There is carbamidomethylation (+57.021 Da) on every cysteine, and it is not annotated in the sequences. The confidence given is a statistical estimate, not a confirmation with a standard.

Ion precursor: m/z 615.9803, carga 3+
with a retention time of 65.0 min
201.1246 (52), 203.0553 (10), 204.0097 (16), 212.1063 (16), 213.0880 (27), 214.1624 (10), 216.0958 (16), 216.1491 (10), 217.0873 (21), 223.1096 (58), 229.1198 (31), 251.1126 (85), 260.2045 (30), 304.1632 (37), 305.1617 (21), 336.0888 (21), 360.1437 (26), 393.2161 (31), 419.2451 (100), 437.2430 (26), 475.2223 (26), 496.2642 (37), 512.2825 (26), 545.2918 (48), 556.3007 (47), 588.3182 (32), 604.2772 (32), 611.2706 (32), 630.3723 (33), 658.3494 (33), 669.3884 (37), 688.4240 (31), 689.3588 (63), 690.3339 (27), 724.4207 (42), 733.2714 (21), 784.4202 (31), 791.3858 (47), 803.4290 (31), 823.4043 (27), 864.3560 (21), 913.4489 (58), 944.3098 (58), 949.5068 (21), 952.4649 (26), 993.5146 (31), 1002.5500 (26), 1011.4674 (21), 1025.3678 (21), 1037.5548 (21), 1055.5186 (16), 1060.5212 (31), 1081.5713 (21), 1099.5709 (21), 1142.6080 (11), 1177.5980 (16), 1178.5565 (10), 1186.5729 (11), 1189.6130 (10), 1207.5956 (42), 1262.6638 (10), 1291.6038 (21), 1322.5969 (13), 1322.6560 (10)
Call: KIANPDFFEDLHPFR (very high)
Modifications: none; Calculated monoisotopic mass: 1844.9210 Da; Intensity explained: 20%; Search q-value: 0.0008; Measured neutral mass: 1844.919 Da; Order not shown by the fragments: K1-P5, P13-R15
Ions assigned:
ion	m/z
y2-NH3	305.16
y3	419.25
y4	556.30
y5	669.39
y6	784.42
y7	913.45
y8	1060.52
y9	1207.60
y10	1322.60

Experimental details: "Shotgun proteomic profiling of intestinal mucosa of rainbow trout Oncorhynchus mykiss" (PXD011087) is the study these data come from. This sample is of Oncorhynchus mykiss origin. The sample: material: posterior intestinal mucosa; treatment: Yersinia ruckeri biotype 2 (A7959-11) bath exposure; time: 3 days post exposure; extract: FASP tryptic digest. Protein digestion was performed with trypsin. Acquired on TripleTOF 5600.